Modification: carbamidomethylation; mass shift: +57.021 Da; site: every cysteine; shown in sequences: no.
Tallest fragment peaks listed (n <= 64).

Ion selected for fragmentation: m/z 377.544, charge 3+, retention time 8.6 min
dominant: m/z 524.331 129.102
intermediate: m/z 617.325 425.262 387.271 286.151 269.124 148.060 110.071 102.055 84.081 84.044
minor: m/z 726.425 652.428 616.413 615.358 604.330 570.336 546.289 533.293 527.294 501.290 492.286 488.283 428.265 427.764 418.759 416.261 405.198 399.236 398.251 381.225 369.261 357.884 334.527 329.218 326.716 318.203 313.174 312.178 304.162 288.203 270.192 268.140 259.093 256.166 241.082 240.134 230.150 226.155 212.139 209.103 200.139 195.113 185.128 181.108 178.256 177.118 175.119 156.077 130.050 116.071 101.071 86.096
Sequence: ERLQAKKEE
Probability correct: 0.99
Close rivals: nothing close
Elemental formula: C47H83N15O17
Share of listed intensity explained: 33%
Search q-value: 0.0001
Precursor neutral mass: 1129.610 Da
Order taken from the database: none
Fragment assignments: immonium E-H2O at 84.044; immonium K-NH3 at 84.081; immonium L/I at 86.096; immonium Q at 101.071; a1 at 102.055; y1-H2O at 130.050; y1 at 148.060; y2-H2O at 259.093; b2-H2O at 268.140; b2-NH3 at 269.124; b2 at 286.151; y8^3+ at 334.527; b3-H2O at 381.225; int. RLQ at 398.251; b3 at 399.236; y3 at 405.198; b7-H2O^2+ at 418.759; b7^2+ at 427.764; b8^2+ at 492.286; y8^2+ at 501.290; b4 at 527.294; y4 at 533.293; y5 at 604.330; b6 at 726.425

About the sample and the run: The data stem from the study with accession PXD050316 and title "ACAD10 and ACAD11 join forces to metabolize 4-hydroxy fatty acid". The material is from Homo sapiens. Experimental condition: material: cell lysate affinity pull-down; extract: anti-HA pull-down. The sample was digested using Glu-C. Precursors were fragmented using HCD; instrument: Orbitrap Fusion Lumos.